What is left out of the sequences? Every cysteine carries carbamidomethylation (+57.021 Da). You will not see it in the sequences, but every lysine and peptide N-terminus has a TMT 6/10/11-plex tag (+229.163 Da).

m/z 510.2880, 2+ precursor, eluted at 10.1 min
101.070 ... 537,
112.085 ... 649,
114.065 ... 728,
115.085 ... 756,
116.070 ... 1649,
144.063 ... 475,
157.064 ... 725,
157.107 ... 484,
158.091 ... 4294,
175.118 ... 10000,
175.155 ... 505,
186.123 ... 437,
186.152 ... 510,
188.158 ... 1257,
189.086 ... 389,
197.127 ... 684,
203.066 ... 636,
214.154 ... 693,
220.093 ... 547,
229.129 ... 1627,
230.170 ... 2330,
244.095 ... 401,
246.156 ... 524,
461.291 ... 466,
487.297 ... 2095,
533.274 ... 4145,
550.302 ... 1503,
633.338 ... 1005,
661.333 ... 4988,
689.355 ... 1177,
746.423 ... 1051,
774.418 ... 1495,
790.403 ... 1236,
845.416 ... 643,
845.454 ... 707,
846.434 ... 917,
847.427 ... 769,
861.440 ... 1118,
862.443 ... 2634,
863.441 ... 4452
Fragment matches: 175.118 = y1 +R | 246.156 = y2 +A | 487.297 = y4 +QI | 689.355 = y6 +SD | 533.274 = b3 +TSD | 661.333 = b4 +Q | 774.418 = b5 +I | 845.454 = b6 +A | 157.107 = y1-H2O | 158.091 = y1-NH3 | 229.129 = y2-NH3 | 633.338 = a4 | 746.423 = a5 | 203.066 = int(SD) | 101.070 = immonium Q | 112.085 = immonium R-NH3 | 230.170 = intact tag
Peptide call: TSDQIAR
P(correct): 0.95
Other possibilities: -
Formula: C39[13C]4H75N12[15N]O15 | Intensity explained: 62% | Backbone bonds with an ion: 5 of 6 | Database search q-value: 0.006 | Protein: Ribulose bisphosphate carboxylase small subunit, chloroplastic (RBCS, A0A699ZSV4) | Protein positions: 68-74 | Neutral mass: 1018.561 Da

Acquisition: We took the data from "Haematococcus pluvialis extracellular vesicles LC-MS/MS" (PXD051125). EVs isolated from culture medium; proteins extracted with an exosome protein kit, reduced with DTT, alkylated with iodoacetamide, trypsin digested, C18 desalted, TMT labelled, HPLC fractionated, LC-MS/MS, MaxQuant. Experimental condition: organism: Haematococcus pluvialis; material: extracellular vesicles from culture medium; treatment: high light (350 µmol/m2/s) and sodium acetate (45 mM) stress; extract: exosome protein extraction kit, tryptic peptides; method: TMT labelling, HPLC fractionation, LC-MS/MS. Proteins were cut into peptides with trypsin.